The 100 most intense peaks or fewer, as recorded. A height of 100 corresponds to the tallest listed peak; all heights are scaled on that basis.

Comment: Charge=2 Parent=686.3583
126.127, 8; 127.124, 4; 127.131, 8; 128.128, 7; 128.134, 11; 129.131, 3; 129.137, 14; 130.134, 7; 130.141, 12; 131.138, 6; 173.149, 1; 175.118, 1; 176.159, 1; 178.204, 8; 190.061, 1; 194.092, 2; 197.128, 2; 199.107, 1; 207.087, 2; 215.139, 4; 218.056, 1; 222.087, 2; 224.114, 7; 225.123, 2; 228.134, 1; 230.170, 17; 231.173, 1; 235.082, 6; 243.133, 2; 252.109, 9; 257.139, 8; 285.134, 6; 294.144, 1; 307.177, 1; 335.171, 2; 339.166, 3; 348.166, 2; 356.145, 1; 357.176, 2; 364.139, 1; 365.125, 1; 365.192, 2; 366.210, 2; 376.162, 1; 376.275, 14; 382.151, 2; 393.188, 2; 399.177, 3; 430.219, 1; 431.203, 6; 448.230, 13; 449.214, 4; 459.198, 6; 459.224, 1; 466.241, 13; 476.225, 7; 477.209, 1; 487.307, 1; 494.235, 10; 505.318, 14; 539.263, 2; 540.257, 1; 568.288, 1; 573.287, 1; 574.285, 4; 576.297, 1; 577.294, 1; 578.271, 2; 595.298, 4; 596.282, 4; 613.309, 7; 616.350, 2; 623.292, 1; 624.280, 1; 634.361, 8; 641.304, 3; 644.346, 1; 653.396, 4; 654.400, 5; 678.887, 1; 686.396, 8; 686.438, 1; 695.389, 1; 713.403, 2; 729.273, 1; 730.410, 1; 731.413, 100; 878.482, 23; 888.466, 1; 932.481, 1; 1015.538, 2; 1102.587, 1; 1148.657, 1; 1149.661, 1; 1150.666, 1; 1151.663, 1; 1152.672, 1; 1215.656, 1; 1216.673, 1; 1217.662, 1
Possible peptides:
1. ELNHFPEEK[TMT6plex]	very strong, 99%
PTMs: a TMT 6/10/11-plex tag on K9 | Calculated mass: 1370.7033 Da | Precursor mass error: -0.9 ppm | Explained intensity: 74% | Backbone bonds with an ion: 7 of 8 | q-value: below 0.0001 | Protein: Ferrochelatase, mitochondrial (Fech, P22315) | Residues the ladder does not order: E1-L2
Annotation: 126.127 -> tag reporter | 127.124 -> tag reporter | 127.131 -> tag reporter | 128.128 -> tag reporter | 128.134 -> tag reporter | 129.131 -> tag reporter | 129.137 -> tag reporter | 130.134 -> tag reporter | 130.141 -> tag reporter | 131.138 -> tag reporter | 215.139 -> a2 | 224.114 -> int(NH-CO) | 225.123 -> b2-H2O | 228.134 -> int(LN) | 230.170 -> tag ion | 231.173 -> tag ion isotope | 243.133 -> b2 | 252.109 -> int(NH) | 257.139 -> int(HF-CO) | 285.134 -> int(HF) | 339.166 -> b3-H2O | 356.145 -> int(PEE) | 357.176 -> b3 | 365.192 -> int(LNH) | 366.210 -> y4 2+ | 376.275 -> y1 | 399.177 -> int(NHF) | 466.241 -> a4 | 476.225 -> b4-H2O | 477.209 -> b4-NH3 | 487.307 -> y2-H2O | 494.235 -> b4 | 505.318 -> y2 | 613.309 -> a5 | 616.350 -> y3-H2O | 623.292 -> b5-H2O | 624.280 -> b5-NH3 | 634.361 -> y3 | 641.304 -> b5 | 713.403 -> y4-H2O | 731.413 -> y4 | 878.482 -> y5 | 1015.538 -> y6

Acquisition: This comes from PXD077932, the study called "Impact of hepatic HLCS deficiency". Sample species: Mus musculus. Sample details: run type: fraction series; material: liver; genotype: Hlcs floxed; time: 24 h fasted; tmt mix: eGFP-injected control and iCre-injected Hlcs liver knockout; fraction: 3. Protease used: trypsin. Measured on Orbitrap Fusion Lumos (HCD).